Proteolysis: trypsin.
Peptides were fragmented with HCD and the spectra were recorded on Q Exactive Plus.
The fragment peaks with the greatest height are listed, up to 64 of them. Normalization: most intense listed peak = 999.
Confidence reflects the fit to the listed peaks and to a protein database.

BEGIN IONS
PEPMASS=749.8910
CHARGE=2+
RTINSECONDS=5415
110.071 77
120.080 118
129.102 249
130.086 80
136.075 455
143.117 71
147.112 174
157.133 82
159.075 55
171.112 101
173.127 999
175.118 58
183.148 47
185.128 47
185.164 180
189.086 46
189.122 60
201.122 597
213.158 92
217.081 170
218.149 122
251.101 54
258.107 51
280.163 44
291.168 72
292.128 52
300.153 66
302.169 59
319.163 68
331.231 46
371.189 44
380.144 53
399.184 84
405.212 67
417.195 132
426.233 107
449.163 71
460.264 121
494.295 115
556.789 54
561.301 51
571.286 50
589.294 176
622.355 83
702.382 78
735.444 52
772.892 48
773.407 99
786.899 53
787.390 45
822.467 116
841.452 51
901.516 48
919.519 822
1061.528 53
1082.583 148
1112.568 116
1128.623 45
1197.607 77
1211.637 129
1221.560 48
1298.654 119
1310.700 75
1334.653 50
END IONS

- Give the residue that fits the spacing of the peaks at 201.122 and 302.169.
  Observed difference: 101.047. Matching residue: threonine (T). Residue mass: 101.048.

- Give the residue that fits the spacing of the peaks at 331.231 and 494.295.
  The two peaks differ by 163.064; this matches tyrosine (Y), residue mass 163.063.

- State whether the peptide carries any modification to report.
  Nope.

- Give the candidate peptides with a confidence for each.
  #1 SITDYPSIQYIAK [0.99]

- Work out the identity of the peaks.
  y1-H2O: 129.10
y1-NH3: 130.09
imm Y: 136.08
y1: 147.11
int IA-CO: 157.13
a2: 173.13
int IA: 185.13
int TD-CO: 189.09
b2: 201.12
int TD: 217.08
y2: 218.15
int QY: 292.13
b3: 302.17
y3: 331.23
int TDY: 380.14
b4-H2O: 399.18
int IQY: 405.21
b4: 417.20
int PSIQ: 426.23
y8 2+: 460.26
y4: 494.30
int PSIQY: 589.29
y5: 622.36
int PSIQYI: 702.38
y7: 822.47
y8-H2O: 901.52
y8: 919.52
y9: 1082.58
y10: 1197.61
y11: 1298.65
b12-H2O: 1334.65

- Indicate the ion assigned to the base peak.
  The peak at m/z 173.127 is a2: the first 2 residues (SI), charge 1+, minus CO.

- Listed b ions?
  b2, b3 and b4.